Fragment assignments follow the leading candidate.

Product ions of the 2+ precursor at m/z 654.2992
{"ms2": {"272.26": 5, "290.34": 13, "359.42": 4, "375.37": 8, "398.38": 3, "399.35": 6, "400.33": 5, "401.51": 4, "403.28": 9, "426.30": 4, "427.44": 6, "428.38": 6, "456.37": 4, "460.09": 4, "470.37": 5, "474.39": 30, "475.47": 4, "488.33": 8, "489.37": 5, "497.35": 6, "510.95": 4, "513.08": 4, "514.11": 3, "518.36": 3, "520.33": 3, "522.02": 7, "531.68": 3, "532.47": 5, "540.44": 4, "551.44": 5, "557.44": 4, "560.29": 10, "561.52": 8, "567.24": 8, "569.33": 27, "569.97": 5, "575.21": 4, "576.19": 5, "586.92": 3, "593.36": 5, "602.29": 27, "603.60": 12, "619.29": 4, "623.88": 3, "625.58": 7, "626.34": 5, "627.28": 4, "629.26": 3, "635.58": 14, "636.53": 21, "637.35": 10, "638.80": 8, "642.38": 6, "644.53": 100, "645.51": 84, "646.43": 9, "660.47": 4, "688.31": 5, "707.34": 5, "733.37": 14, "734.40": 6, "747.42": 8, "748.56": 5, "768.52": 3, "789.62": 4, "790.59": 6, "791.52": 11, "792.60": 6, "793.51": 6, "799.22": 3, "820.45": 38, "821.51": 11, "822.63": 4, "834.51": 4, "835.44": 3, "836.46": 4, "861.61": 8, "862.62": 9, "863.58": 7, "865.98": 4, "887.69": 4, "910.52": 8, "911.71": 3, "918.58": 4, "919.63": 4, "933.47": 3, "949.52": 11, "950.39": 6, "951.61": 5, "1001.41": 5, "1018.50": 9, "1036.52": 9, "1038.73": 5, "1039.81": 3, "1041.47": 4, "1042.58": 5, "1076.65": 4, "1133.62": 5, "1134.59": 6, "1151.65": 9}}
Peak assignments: 290.34 (y2) | 403.28 (y3) | 474.39 (y4) | 488.33 (b5) | 575.21 (b6) | 602.29 (y5) | 688.31 (b7-H2O) | 733.37 (y6) | 734.40 (y6 isotope) | 820.45 (y7) | 821.51 (y7 isotope) | 949.52 (y8) | 950.39 (y8 isotope) | 1018.50 (b10) | 1036.52 (y9) | 1151.65 (y10)
Best hit: VGDSESMQAIDR
P(correct): 0.99
Other candidates: none
Formula: C51H86N16O22S | Error: +1.2 ppm | Bonds covered: 9 of 11 | Order not shown by the fragments: V1-G2, D11-R12

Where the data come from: The study covers Bathymodiolus thermophilus and Bathymodiolus azoricus. Sample details: material: gill tissue. The protease used was trypsin. Fragments were measured at unit resolution, so match them within 0.5 m/z.